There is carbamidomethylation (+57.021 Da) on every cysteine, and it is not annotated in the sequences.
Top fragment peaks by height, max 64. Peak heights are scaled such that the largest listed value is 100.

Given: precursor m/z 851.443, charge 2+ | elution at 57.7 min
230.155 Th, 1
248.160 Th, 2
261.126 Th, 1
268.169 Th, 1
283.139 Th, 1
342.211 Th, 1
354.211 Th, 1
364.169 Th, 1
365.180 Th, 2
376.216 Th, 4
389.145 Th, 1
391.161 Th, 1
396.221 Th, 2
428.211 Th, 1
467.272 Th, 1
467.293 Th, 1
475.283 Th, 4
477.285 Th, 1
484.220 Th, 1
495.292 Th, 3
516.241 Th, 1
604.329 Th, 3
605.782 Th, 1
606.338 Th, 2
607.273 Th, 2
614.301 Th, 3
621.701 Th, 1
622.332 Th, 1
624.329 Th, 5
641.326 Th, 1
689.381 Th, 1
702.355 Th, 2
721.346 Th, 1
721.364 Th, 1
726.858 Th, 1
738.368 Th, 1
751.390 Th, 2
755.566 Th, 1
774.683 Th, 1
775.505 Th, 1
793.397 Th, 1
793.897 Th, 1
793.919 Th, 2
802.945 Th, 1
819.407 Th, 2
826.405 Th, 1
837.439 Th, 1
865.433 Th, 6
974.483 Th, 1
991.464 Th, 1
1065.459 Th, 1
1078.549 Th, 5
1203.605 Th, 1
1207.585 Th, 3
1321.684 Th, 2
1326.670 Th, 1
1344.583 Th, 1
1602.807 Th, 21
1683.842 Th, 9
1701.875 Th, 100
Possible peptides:
1. VPANLENVNFEVQTK	very high
Elemental formula: C75H120N20O25; Explained intensity: 77%; Cleavages seen: 11 of 14; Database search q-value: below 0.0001; Protein's organism: Bos taurus
Ion assignments: 1701.875 prec, 1602.807 y_14, 865.433 y_7, 624.329 b_6, 1078.549 y_9, 475.283 y_4, 376.216 y_3, 495.292 b_5, 604.329 y_5, 1207.585 y_10, 751.390 y_6, 396.221 int. PANL, 365.180 b_4-NH3, 248.160 y_2, 721.346 b_7-NH3, 428.211 int. ANLE, 738.368 b_7, 837.439 b_8, 391.161 int. NFE, 793.897 y_14-NH3++ M+1, 467.293 a_5, 268.169 b_3, 477.285 b_5-H2O, 283.139 int. PAN, 793.397 y_14-NH3++, 1326.670 b_12

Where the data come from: Source species: Bos taurus. Conditions of this sample: material: pool of 4 embryos; time: 8-12 cell stage. The protease used was trypsin. Instrument = timsTOF.